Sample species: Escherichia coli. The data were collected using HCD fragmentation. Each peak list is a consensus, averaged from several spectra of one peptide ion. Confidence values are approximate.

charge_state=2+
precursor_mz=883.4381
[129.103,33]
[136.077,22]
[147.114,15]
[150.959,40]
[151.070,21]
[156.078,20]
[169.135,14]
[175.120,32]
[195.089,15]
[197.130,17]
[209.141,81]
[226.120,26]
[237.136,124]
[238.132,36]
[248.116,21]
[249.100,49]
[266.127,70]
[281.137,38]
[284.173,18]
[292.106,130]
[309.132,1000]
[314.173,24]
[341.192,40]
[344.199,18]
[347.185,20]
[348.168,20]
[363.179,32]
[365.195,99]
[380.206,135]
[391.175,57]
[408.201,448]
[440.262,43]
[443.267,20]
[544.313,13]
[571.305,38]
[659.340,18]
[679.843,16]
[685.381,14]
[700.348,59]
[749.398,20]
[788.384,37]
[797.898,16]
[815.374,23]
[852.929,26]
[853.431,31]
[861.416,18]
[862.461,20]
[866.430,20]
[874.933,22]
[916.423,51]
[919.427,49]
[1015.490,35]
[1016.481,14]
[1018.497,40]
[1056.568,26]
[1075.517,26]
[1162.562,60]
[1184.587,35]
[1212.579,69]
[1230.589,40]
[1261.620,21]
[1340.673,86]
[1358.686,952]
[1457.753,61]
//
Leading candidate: (carb)-QHVPVFVTDEMVGHK [99%]
Species: Escherichia coli
Identified fragments: 147.114 y1, 284.173 y2, 341.192 y3, 440.262 y4, 571.305 y5, 700.348 y6, 815.374 y7, 916.423 y8, 1015.490 y9, 1162.562 y10, 1261.620 y11, 1358.686 y12, 679.843 y12++, 1457.753 y13, 309.132 b2, 408.201 b3, 129.103 y1-H2O, 1340.673 y12-H2O, 292.106 b2-NH3, 391.175 b3-NH3, 281.137 a2, 380.206 a3, 874.933 parent-NH3++, 169.135 int VP-CO, 195.089 int GH, 197.130 int VP, 209.141 int HV-CO, 237.136 int HV, 344.199 int PVF, 443.267 int VPVF, 544.313 int PVFVT, 659.340 int PVFVTD, 1016.481 y9 13C